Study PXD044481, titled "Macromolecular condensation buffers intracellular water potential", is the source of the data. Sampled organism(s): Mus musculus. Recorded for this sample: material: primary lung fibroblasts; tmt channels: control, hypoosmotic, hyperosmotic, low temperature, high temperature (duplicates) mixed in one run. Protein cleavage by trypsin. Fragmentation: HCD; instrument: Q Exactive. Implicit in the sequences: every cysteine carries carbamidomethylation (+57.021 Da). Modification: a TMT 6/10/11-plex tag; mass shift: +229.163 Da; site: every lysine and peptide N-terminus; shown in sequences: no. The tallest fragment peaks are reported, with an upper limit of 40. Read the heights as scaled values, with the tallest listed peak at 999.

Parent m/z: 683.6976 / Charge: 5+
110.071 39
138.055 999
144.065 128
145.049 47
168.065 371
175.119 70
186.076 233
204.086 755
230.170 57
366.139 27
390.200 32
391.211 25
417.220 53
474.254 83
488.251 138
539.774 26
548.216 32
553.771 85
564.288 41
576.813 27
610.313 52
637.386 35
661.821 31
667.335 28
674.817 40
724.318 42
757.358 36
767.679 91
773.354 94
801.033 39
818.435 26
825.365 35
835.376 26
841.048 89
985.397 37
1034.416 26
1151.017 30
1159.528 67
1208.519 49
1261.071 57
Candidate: RHEEGHMLN[Glycan:HexNAc3Hex3]CTCFGQGR isolated at M+1 (confidence 0.90)
PTMs: an N-glycan of composition HexNAc3Hex3 on N9
Theoretical neutral mass: 3412.4432 Da
Intensity explained: 84%
Backbone bonds with an ion: 10 of 16
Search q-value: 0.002
Source protein: Fibronectin (Fn1, P11276)
Protein positions: 534-550
Organism: Mus musculus
Order taken from the database: R1-E4, G5-H6, G14-G16
Fragment matches: 175.119 = y1 | 417.220 = y4 | 564.288 = y5 | 724.318 = y6 | 825.365 = y7 | 985.397 = y8 | 391.211 = b4(2+) | 488.251 = b6(2+) | 553.771 = b7(2+) | 610.313 = b8(2+) | 667.335 = b9(2+) | 138.055 = oxonium HexNAc fragment | 144.065 = oxonium HexNAc fragment | 168.065 = oxonium HexNAc-2H2O | 186.076 = oxonium HexNAc-H2O | 204.086 = oxonium HexNAc | 366.139 = oxonium HexHexNAc | 773.354 = Y0(3+) | 841.048 = Y1(3+) | 1159.528 = Y0(2+) | 1261.071 = Y1(2+) | 110.071 = immonium H | 230.170 = cleaved tag